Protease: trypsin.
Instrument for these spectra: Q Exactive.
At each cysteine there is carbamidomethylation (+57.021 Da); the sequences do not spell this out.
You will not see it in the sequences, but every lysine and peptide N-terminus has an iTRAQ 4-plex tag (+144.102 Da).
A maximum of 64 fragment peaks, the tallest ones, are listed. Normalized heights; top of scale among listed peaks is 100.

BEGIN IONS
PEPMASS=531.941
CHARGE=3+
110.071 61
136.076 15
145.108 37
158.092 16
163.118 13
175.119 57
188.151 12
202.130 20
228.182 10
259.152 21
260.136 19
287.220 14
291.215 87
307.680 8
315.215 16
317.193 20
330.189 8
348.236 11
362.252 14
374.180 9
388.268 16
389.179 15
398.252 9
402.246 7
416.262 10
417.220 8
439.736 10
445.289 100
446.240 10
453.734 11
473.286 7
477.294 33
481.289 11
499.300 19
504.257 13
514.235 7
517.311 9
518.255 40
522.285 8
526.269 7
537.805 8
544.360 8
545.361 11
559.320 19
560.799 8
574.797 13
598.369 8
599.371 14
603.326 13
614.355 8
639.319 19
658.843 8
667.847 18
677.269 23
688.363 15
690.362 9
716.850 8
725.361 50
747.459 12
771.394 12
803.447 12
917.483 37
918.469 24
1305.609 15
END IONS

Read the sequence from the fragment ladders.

The 3+ precursor ion, m/z 531.941, has neutral mass 1592.801 Da.

With water plus a proton (19.018) as the starting point, the y ladder from the C-terminus reads:
y1 175.119: +156.101 = R
y3 317.193: +142.074 = maybe A + A
y4 446.240: +129.047 = E
y5 559.320: +113.080 = L/I
y6 688.363: +129.043 = E
From the end of the y ladder to the whole peptide (MH+): 905.45 = a gap of unknown composition

The b ladder begins at 1.007 (a proton) and is read from the N-terminus:
b1 260.136: +259.129 = D with the terminal +144.10
b2 389.179: +129.043 = E

Across the two ladders, b 389.179 to the complement of y 688.363: 517.27 = a gap of unknown composition

Reading, N- to C-terminus: DE(517.27 Da)ELE(142.074 Da)R (unresolved stretches are given as masses). Leu and Ile weigh the same, so both are written L.

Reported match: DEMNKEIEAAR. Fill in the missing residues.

517.27: MNK[iTRAQ4plex], 517.280 by calculation
142.074: AA, 142.074 by calculation
Its calculated mass is 1592.807 Da, and the precursor gives 1592.801.

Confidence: 99%
Interpreted peaks: 145.108: intact tag, 158.092: y1-NH3, 175.119: y1, 260.136: b1, 317.193: y3, 389.179: b2, 446.240: y4, 453.734: b5(2+), 518.255: b6(2+), 526.269: p-NH3(3+), 537.805: y8(2+), 559.320: y5, 574.797: b7(2+), 603.326: y9(2+), 639.319: b8(2+), 658.843: y10-H2O(2+), 667.847: y10(2+), 688.363: y6